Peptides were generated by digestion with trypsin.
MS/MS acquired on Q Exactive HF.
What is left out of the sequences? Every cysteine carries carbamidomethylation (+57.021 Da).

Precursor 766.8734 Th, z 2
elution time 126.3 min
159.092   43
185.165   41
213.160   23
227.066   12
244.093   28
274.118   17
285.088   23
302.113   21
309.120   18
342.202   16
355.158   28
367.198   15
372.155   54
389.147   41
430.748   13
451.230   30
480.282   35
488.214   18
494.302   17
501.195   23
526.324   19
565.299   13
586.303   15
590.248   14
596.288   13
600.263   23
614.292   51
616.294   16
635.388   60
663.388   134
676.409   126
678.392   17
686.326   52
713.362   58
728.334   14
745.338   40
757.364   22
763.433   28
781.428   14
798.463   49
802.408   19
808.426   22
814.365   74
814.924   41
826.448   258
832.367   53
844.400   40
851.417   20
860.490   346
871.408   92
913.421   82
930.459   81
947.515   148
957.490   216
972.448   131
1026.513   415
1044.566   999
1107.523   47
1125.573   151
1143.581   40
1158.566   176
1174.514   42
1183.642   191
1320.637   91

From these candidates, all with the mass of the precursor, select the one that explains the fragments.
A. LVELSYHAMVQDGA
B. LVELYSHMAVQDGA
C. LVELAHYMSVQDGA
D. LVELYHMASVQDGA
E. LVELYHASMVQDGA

Best fit: C
How many b and y ions does each candidate match? 4 for A, 4 for B, 7 for C, 5 for D and 5 for E.

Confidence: firm, 99%
Fragment assignments:
213.160  b2 +LV
342.202  b3 +E
526.324  b5 +LA
663.388  b6 +H
826.448  b7 +Y
957.490  b8 +M
1143.581  b10 +SV
244.093  y3-H2O
372.155  y4-H2O
1174.514  y11-NH3
1026.513  b9-H2O
1125.573  b10-H2O
185.165  a2
635.388  a6
451.230  int ELAH